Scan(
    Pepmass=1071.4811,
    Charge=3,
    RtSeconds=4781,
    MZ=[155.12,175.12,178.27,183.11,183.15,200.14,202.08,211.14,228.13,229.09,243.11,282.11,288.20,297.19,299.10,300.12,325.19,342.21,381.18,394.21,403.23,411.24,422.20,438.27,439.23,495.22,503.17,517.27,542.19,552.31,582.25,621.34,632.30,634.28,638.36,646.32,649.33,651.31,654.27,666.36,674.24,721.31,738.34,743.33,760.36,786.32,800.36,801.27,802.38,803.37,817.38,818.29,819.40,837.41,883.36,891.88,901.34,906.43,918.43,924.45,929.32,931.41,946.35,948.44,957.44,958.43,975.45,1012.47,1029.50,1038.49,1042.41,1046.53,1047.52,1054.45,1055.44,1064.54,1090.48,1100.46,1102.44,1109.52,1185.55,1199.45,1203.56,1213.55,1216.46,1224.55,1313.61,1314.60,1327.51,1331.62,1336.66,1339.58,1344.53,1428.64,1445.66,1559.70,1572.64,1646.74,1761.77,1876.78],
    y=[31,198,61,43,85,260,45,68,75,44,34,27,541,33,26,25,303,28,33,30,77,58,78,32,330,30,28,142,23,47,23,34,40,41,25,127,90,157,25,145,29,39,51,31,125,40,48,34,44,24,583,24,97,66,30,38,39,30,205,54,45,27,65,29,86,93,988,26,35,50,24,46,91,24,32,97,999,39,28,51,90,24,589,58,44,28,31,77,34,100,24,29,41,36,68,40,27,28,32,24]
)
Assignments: y1 at 175.12, LP-CO internal at 183.15, a2 at 200.14, SN internal at 202.08, LP internal at 211.14, b2 at 228.13, NN internal at 229.09, NQ internal at 243.11, PDS-H2O internal at 282.11, y2 at 288.20, a3 at 297.19, PDS internal at 300.12, b3 at 325.19, y3 at 403.23, b4 at 438.27, PLNN internal at 439.23, y4 at 517.27, b5 at 552.31, a6 at 638.36, y5 at 646.32, b6-NH3 at 649.33, PLNNPD internal at 651.31, b6 at 666.36, y6-NH3 at 743.33, y6 at 760.36, y7-NH3 at 800.36, y7 at 817.38, y8 at 918.43, b9-NH3 at 948.44, y9-H2O at 957.44, y9-NH3 at 958.43, y9 at 975.45, b10-H2O at 1046.53, b10-NH3 at 1047.52, b10 at 1064.54, y10 at 1090.48, y11-H2O at 1185.55, y11 at 1203.56, y12-H2O at 1313.61, y12-NH3 at 1314.60, y12 at 1331.62, b13 at 1336.66, y13-NH3 at 1428.64, y13 at 1445.66, y14 at 1559.70, y15 at 1646.74, y16 at 1761.77, y17 at 1876.78
Proposed peptide: NLPLNNPDSVSNADDSNNQLDGTGNENDIR
Estimated confidence: confident
Other contenders: -
Monoisotopic mass: 3211.4250 Da; Bonds covered: 23 of 29; Protein match: Transcription factor-like protein EUC1 (EUC1, Q04461); Location: 257-286; Protein's organism: Saccharomyces cerevisiae; Order taken from the database: N1-L2, P7-V10, S11-A13

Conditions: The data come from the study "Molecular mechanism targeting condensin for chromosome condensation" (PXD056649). The sample was prepared from Saccharomyces cerevisiae. Purified proteins crosslinked with BS3 (or EDC/NHS), resolved by SDS-PAGE, bands reduced, alkylated, digested with GluC plus trypsin or trypsin only; EASY-Spray 50 cm C18 nanoLC, Orbitrap Fusion Lumos, high/high MS and MS2 in Orbitrap. Conditions of this sample: material: recombinant full-length Sgo1 with condensin holo-complex; treatment: BS3 crosslinking; extract: gel band, GluC then trypsin digest. Digestion was done with trypsin. Run on Orbitrap Fusion Lumos.